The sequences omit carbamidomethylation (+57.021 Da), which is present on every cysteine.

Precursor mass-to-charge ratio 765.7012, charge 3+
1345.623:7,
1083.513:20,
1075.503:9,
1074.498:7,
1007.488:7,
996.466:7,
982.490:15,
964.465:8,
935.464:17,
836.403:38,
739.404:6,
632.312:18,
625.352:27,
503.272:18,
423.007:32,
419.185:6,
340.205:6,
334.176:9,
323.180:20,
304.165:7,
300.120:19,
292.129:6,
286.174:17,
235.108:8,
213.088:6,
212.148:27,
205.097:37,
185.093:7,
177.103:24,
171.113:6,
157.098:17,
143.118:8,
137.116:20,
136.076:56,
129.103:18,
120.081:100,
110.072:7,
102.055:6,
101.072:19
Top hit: FGVQM[Oxidation]DR[Label:13C(6)15N(4)]VDQSAVGFEYQGK[Label:13C(6)15N(2)] (confidence 0.90)
Modified residues: oxidation on M5, a heavy SILAC label on R7 and a heavy SILAC label on K20; Molecular formula: C87[13C]12H149N21[15N]6O33S; Calculated mass: 2294.0756 Da; Bond coverage: 9 of 19; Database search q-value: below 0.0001; Observed mass: 2294.082 Da; Residues the ladder does not order: F1-G2, Q4-D9, Q10-A12, G14-F15, G19-K20
Explained peaks:
y2	212.148
y3	340.205
y4	503.272
y5	632.312
y7	836.403
y8	935.464
y17 2+	996.466
b2	205.097
b3	304.165
b9	1074.498
y1-H2O	137.116
y3-NH3	323.180
y17-CH4SO 2+	964.465
a2	177.103
int GV-CO	129.103
int AV-CO	143.118
int GV	157.098
int AV	171.113
int YQ	292.129
immonium Q	101.072
immonium E	102.055
immonium F	120.081
immonium Y	136.076
b9 isotope	1075.503

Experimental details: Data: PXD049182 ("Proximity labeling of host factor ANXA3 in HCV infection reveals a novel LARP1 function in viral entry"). Conditions of this sample: organism: Homo sapiens; hepatitis C virus; strain: Huh7.5; material: cell lysate streptavidin pull-down; extract: biotinylated proteins, streptavidin enrichment, in-gel trypsin digest. enzyme=trypsin. The fragmentation method was HCD, and the measurements were made on Q Exactive.